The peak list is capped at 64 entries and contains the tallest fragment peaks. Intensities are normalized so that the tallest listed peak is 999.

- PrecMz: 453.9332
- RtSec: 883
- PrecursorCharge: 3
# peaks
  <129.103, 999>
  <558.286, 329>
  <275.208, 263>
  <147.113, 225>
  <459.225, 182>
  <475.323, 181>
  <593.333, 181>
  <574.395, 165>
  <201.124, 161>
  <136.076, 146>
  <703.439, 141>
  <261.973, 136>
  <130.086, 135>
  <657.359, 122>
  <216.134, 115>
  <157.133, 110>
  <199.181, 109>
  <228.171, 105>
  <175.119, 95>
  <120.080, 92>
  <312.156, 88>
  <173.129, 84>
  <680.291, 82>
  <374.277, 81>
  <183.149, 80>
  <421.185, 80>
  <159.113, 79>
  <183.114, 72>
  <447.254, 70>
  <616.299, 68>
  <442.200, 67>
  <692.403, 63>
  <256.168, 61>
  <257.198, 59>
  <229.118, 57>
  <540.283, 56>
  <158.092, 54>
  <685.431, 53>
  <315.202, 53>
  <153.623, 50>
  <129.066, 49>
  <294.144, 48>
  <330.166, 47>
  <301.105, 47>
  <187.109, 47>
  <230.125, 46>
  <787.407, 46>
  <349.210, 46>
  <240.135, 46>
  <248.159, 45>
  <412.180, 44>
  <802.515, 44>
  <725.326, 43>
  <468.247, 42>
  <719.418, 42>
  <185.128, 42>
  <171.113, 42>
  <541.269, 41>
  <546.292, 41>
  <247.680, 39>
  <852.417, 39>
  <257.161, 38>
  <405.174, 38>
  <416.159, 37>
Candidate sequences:
#1 KQSDVVEVTVKK - 0.99
Modified residues: none
Neutral mass: 1358.778 Da
Marked peaks:
  147.113 y1 +K
  275.208 y2 +K
  374.277 y3 +V
  475.323 y4 +T
  574.395 y5 +V
  703.439 y6 +E
  802.515 y7 +V
  257.161 b2 +KQ
  459.225 b4 +SD
  558.286 b5 +V
  657.359 b6 +V
  129.103 y1-H2O
  130.086 y1-NH3
  257.198 y2-H2O
  685.431 y6-H2O
  240.135 b2-NH3
  120.080 b2-H2O^2+
  442.200 b4-NH3
  540.283 b5-H2O
  541.269 b5-NH3
  312.156 EVT-H2O internal
  330.166 EVT internal

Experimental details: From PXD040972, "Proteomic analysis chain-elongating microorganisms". Experimental condition: organism: Clostridium kluyveri-dominated enrichment culture; material: cell pellet; medium: mineral medium. The proteins underwent trypsin digestion. Setup: Q Exactive, HCD.